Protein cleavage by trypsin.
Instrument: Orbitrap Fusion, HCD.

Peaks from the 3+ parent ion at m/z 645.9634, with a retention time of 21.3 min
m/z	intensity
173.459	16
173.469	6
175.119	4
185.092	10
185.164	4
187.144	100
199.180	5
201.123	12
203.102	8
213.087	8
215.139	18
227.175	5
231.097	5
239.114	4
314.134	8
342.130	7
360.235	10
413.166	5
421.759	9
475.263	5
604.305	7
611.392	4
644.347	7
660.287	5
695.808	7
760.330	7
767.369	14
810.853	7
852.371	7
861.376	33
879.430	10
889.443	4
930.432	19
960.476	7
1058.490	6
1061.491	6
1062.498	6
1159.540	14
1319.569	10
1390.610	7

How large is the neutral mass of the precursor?
Applying (m/z − 1.00728) × 3 yields 1934.868 Da.

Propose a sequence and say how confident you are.
TITTEAC[+57.0215]TQYYEDGRK (near certain)

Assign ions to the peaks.
185.092 [int TT-H2O], 187.144 [a_2+], 203.102 [int TT], 213.087 [int TE-H2O], 215.139 [b_2+], 231.097 [int TE], 360.235 [y_3+], 475.263 [y_4+], 604.305 [y_5+], 660.287 [y_10++], 695.808 [y_11++], 760.330 [y_12++], 767.369 [y_6+], 810.853 [y_13++], 852.371 [y_14-H2O++], 861.376 [y_14++], 930.432 [y_7+], 1058.490 [y_8+], 1159.540 [y_9+], 1319.569 [y_10+], 1390.610 [y_11+]

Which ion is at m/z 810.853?
The m/z 810.853 peak is y_13++, meaning the last 13 residues (TEACTQYYEDGRK), charge 2+.